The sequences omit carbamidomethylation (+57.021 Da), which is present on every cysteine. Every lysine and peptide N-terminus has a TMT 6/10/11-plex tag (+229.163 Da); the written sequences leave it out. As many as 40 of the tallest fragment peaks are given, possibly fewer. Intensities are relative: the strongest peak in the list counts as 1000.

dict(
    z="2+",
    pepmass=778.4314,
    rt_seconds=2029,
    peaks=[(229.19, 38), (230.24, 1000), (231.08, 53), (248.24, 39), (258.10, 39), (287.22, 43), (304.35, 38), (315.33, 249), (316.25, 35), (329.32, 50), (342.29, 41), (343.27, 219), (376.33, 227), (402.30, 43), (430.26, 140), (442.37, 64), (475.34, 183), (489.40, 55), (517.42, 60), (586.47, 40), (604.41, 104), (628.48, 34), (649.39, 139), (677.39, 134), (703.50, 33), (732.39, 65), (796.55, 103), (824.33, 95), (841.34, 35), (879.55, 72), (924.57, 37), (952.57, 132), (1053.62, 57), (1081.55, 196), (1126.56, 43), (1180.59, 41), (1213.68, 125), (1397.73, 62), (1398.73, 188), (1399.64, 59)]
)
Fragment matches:
ion	m/z
a1	315.33
b1	343.27
y1	376.33
a2	402.30
b2	430.26
y2	475.34
a3	489.40
b3	517.42
y3-H2O	586.47
y3	604.41
a4	649.39
b4	677.39
y4	732.39
a5	796.55
b5	824.33
y5	879.55
a6	924.57
b6	952.57
a7	1053.62
b7	1081.55
y7	1126.56
b8	1180.59
y8	1213.68
Sequence: ISSCFQEVK
Est. probability: 99%
Monoisotopic mass: 1554.8482 Da
Mass error: +0.1 ppm
Share of listed intensity explained: 58%
Cleavages seen: 8 of 8
Protein: Chloride channel accessory 3B (Clca3b, E9PUL3)
Residues: 424-432
Taxon: Mus musculus

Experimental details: The sample under study is from Mus musculus. Digested with trypsin. Instrument | Orbitrap Eclipse. Fragments were measured at unit resolution, so match them within 0.5 m/z.